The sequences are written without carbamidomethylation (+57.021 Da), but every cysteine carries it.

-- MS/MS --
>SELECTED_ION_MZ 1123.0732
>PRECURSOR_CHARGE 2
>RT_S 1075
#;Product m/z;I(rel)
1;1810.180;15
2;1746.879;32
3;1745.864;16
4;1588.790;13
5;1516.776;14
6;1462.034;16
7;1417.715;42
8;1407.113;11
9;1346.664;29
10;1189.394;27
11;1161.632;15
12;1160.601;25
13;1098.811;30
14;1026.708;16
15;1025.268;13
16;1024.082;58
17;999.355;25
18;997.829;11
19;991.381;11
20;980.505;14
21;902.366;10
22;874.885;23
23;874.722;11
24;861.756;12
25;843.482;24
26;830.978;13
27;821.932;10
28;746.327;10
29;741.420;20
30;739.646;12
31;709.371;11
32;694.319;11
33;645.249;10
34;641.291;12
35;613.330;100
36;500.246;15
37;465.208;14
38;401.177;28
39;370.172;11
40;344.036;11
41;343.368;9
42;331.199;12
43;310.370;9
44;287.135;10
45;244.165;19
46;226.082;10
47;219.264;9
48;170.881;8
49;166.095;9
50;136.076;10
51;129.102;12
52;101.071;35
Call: ASQNVGTAVAWYQQKPGQSPK
Conf.: 99%
Modified residues: none
Theoretical neutral mass: 2244.1287 Da
Precursor mass error: +1.4 ppm
Matched intensity: 49%
Bond coverage: 11 of 20
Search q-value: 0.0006
Measured neutral mass: 2244.132 Da
Peaks accounted for:
101.071  imm(Q)
129.102  y1-H2O
136.076  imm(Y)
244.165  y2
287.135  b3
331.199  y3
370.172  internal PGQS
401.177  b4
500.246  b5
613.330  y6
641.291  b7-NH3
709.371  y12²⁺
741.420  y7
980.505  y9-NH3
1160.601  y10
1346.664  y11
1417.715  y12
1516.776  y13
1745.864  y16
1746.879  y16 M+1

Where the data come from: Digestion: trypsin. Precursors were fragmented using HCD; instrument: Q Exactive HF.